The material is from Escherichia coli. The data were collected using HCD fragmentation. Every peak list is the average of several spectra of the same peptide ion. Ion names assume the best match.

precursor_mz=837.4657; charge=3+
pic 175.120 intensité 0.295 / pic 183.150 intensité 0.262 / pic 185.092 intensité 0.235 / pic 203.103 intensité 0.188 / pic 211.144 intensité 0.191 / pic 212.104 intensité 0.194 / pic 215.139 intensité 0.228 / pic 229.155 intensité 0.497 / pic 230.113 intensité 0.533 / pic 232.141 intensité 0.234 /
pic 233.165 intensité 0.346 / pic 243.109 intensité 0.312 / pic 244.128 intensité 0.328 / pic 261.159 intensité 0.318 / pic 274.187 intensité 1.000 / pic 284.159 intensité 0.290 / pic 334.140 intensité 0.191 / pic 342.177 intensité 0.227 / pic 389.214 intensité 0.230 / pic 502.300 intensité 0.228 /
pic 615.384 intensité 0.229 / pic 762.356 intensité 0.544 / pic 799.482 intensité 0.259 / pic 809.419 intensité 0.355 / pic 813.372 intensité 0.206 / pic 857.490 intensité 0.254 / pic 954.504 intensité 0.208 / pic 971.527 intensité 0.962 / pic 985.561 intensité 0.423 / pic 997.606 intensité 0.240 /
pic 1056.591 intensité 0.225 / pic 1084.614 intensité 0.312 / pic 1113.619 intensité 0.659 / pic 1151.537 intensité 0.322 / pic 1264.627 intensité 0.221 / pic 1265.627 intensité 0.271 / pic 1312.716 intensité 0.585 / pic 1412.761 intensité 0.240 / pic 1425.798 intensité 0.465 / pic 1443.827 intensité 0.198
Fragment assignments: 175.120: y1+, 274.187: y2+, 389.214: y3+, 502.300: y4+, 615.384: y5+, 857.490: y7+, 971.527: y8+, 1084.614: y9+, 203.103: b2+, 954.504: y8-NH3+, 185.092: b2-H2O+, 284.159: b3-H2O+, 342.177: INN internal
Candidate sequences:
1. TTVIALR(cit)EIEEGLINNQILDVR - favoured
2. TTVIALREIEEGLIN(deam)NQILDVR - outside chance